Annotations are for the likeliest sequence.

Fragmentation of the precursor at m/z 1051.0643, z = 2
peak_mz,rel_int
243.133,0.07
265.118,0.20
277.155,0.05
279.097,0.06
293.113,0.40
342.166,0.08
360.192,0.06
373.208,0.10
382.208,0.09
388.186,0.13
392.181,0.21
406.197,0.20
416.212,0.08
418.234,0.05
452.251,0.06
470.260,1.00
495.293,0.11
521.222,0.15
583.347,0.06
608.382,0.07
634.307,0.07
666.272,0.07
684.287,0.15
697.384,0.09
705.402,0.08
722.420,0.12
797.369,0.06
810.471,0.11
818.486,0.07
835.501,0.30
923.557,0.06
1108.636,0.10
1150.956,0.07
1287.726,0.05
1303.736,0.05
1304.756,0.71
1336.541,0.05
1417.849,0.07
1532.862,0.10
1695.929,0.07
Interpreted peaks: y3 +PEK 373.21, y4 +P 470.26, y5 +I 583.35, y6 +N 697.38, y7 +L 810.47, y8 +I 923.56, y10 +NA 1108.64, y12 +PV 1304.76, y13 +L 1417.85, y14 +D 1532.86, y15 +Y 1695.93, b2 +EY 293.11, b3 +I 406.20, b5 +YD 684.29, b6 +L 797.37, y4-H2O 452.25, y12-NH3 1287.73, b3-H2O 388.19, b5-H2O 666.27, a2 265.12, int(YI) 277.16, int(YD) 279.10, int(PVNA) 382.21, int(IYD) 392.18, int(PVNAI) 495.29
Top candidate: EYIYDLPVNAILNIPPEK (prob. 0.99)
Modifications: none; Chemical formula: C99H153N21O29; Theoretical neutral mass: 2100.1143 Da; Explained intensity: 76%; Bond coverage: 12 of 17; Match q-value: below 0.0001; Taxon: Aquifex aeolicus; Order not fixed by the main ion series: E1-Y2, P7-V8, N9-A10, P16-K18

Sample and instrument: Organism(s): Aquifex aeolicus. Sample conditions: strain: VF5; material: cells; medium: SME mineral medium with thiosulfate under H2/CO2; time: late exponential phase; extract: total protein extract (5% SDS), S-Trap digestion. Protein cleavage by trypsin. Instrument used: Q Exactive. Fragmentation used: HCD.